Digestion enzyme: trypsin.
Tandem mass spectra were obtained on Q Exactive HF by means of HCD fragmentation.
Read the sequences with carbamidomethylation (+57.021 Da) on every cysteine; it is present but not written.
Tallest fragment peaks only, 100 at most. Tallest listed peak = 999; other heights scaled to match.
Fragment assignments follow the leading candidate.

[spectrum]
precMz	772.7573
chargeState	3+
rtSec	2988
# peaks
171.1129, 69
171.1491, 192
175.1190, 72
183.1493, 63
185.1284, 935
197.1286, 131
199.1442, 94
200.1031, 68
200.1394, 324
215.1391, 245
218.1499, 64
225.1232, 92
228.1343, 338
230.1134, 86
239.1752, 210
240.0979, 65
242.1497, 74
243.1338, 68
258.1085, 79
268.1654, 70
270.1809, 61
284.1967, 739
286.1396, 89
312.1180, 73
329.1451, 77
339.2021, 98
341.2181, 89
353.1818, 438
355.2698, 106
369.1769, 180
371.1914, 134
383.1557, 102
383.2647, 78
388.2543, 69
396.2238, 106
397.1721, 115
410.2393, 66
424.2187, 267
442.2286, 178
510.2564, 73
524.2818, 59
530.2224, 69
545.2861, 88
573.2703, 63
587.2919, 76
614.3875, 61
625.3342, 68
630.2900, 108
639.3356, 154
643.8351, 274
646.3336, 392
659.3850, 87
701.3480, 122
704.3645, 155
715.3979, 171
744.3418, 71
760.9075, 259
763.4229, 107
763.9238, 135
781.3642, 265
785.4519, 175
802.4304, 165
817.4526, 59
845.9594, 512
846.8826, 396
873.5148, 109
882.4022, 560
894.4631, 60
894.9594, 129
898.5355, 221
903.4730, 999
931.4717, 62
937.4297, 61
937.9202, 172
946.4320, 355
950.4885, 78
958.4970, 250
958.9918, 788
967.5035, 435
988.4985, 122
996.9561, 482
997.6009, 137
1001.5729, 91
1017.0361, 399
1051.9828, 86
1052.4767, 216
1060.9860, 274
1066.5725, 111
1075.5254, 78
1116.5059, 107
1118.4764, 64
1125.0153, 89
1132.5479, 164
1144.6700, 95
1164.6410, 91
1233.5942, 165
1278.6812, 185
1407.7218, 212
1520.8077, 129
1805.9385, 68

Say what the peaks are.
* 185.1284 = b2
* 270.1809 = internal AVV
* 284.1967 = b3
* 286.1396 = internal N[Deamidated]GI
* 355.2698 = a4
* 383.2647 = b4
* 388.2543 = y3
* 442.2286 = internal VVQN[Deamidated]
* 659.3850 = y5
* 704.3645 = y11^2
* 760.9075 = y12^2
* 817.4526 = y13^2
* 845.9594 = y14^2
* 873.5148 = y7
* 894.4631 = y15-18^2
* 894.9594 = y15-17^2
* 903.4730 = y15^2
* 958.4970 = y16-18^2
* 958.9918 = y16-17^2
* 967.5035 = y16^2
* 1001.5729 = y8
* 1017.0361 = y17^2
* 1066.5725 = y18^2
* 1164.6410 = y9
* 1278.6812 = y10
* 1407.7218 = y11
* 1520.8077 = y12
* 1805.9385 = y15

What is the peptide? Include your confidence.
IAVVQN[Deamidated]GIIENYQTLRDQLK
Reliability: firm

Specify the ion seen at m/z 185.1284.
m/z 185.1284: b2, the first 2 residues (IA), charge 1+.